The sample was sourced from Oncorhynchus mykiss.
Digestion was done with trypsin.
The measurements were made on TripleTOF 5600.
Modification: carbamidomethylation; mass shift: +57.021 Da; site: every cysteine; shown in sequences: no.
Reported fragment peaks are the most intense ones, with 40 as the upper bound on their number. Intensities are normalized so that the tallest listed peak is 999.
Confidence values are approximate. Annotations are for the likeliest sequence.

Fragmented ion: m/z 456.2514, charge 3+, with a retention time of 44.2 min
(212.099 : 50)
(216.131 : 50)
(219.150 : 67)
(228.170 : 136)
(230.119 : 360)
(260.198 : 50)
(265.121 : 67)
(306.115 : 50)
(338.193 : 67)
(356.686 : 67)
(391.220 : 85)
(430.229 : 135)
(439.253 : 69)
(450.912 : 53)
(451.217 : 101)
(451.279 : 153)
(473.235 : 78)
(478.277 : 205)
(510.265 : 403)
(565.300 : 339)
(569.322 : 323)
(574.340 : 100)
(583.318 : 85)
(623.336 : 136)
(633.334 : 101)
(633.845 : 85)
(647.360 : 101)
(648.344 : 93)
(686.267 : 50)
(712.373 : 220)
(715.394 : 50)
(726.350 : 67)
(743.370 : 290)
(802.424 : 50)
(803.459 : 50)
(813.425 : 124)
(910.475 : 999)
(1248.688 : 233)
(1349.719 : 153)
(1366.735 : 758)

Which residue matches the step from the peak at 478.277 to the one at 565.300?
The separation is 87.023, consistent with serine (S) at residue mass 87.032.

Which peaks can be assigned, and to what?
212.099: b2-H2O, 260.198: y2, 306.115: internal SSM, 356.686: y6^2+, 478.277: y4, 565.300: y5, 569.322: y10^2+, 712.373: y6, 813.425: y7, 910.475: y8, 1248.688: y11-NH3

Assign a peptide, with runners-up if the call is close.
TQVKPTFSSMIK - 99%

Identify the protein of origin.
Myosin light chain kinase, smooth muscle (LOC110501531, A0A8C7V3Y1), residues 1743 to 1754; the same sequence is also encoded elsewhere (other genes: 1).